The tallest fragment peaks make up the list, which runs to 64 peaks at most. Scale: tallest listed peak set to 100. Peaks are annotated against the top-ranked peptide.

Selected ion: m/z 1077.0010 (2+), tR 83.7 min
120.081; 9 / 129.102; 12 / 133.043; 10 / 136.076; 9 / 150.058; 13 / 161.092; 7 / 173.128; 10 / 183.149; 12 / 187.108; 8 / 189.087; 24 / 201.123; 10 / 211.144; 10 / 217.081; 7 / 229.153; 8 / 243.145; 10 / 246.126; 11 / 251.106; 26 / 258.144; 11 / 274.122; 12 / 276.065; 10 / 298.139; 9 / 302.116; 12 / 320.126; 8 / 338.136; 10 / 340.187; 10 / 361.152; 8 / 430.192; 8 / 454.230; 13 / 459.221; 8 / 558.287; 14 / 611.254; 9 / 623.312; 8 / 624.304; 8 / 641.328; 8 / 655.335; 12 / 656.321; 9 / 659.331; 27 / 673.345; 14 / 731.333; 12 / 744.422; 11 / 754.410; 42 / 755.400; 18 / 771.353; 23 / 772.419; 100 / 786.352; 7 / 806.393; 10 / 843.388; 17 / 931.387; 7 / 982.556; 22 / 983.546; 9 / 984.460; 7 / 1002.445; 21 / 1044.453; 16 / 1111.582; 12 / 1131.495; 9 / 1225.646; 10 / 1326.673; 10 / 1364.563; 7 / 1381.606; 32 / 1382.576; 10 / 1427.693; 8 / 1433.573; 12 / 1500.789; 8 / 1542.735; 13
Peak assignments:
imm(C(cam)) 133.043
y1 150.058
ST-CO internal 161.092
LS-CO internal 173.128
LP-CO internal 183.149
b2 187.108
ST internal 189.087
LS internal 201.123
LP internal 211.144
SE internal 217.081
NK internal 243.145
C(cam)L-CO internal 246.126
y2 251.106
C(cam)L internal 274.122
DC(cam) internal 276.065
b3-H2O 298.139
y3-H2O 320.126
y3 338.136
PIE internal 340.187
C(cam)LS internal 361.152
b4 430.192
PIEN internal 454.230
SENK internal 459.221
b5 558.287
y5 611.254
b6-H2O 641.328
b12-NH3²⁺ 655.335
PIENTT internal 656.321
b6 659.331
a7 744.422
b7-H2O 754.410
b7-NH3 755.400
b7 772.419
b15-NH3²⁺ 843.388
b9 982.556
b10 1111.582
b11 1225.646
b12 1326.673
y12-NH3 1364.563
y12 1381.606
b14 1542.735
Best hit: VSENKTLPIENTTDC(cam)LSTM, probability 0.90
PTMs: carbamidomethylation on C15; Formula: C88H149N23O35S2; Monoisotopic mass: 2152.0028 Da; Precursor mass error: -7.1 ppm; Backbone bonds with an ion: 13 of 18; From protein: CYFIP-related Rac1 interactor A (CYRIA, Q9H0Q0); Residues: 208-226; Neutral mass: 2151.987 Da; Residues whose order the peaks leave open: V1-S2, E3-N4, P8-I9, T13-D14, C15-L16

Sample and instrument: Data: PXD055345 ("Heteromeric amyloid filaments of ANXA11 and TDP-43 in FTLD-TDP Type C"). The sample analysed here came from Homo sapiens. Conditions of this sample: material: prefrontal cortex, sarkosyl-insoluble filament extract; clinical group: FTLD-TDP type C; extract: sarkosyl-insoluble, chymotrypsin digest; fraction: 2. The digest was prepared with chymotrypsin. Precursors were fragmented using HCD; instrument: Q Exactive Plus.